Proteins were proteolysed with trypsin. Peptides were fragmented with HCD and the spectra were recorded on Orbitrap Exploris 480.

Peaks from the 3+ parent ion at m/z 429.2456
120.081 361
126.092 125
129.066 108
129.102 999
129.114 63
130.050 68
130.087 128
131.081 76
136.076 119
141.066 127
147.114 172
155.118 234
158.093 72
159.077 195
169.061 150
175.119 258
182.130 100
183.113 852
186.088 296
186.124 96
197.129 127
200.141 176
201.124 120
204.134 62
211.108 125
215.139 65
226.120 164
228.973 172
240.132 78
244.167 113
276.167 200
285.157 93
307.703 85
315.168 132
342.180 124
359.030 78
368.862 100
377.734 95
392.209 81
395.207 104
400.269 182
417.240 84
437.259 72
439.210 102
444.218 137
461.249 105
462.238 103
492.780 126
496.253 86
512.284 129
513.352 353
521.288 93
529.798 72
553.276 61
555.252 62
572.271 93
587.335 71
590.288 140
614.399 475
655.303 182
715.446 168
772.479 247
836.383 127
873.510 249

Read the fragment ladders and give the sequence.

The precursor m/z of 429.2456 at charge 3+ translates to a neutral mass of 1284.715 Da.

Reading from the C-terminal end, the y series starts at water plus a proton (19.018):
y1 147.114: +128.096 = K
y2 244.167: +97.053 = P
y3 400.269: +156.102 = R
y4 513.352: +113.083 = L/I
y5 614.399: +101.047 = T
y6 715.446: +101.047 = T
y7 772.479: +57.033 = G
y8 873.510: +101.031 = T
What remains between the final y ion and the whole peptide (MH+)? 412.21 = residues left unassigned

So far the sequence reads [412.21]TGTTLRPK, with masses in place of the unread parts. Leu and Ile weigh the same, so both are written L.

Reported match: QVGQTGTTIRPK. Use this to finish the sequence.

412.21 = QVGQ (calculated 412.207)
Peptide mass: 1284.715 Da (calculated).

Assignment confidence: 99%
Assignments: 147.114 -> y1; 244.167 -> y2; 400.269 -> y3; 513.352 -> y4; 614.399 -> y5; 307.703 -> y5(2+); 715.446 -> y6; 772.479 -> y7; 873.510 -> y8; 437.259 -> y8(2+); 529.798 -> y10(2+); 285.157 -> b3; 129.102 -> y1-H2O; 130.087 -> y1-NH3; 377.734 -> y7-H2O(2+); 492.780 -> y9-NH3(2+); 521.288 -> y10-NH3(2+); 211.108 -> b2-NH3; 395.207 -> b4-H2O; 496.253 -> b5-H2O; 553.276 -> b6-H2O; 655.303 -> b7-NH3; 200.141 -> a2; 129.114 -> imm R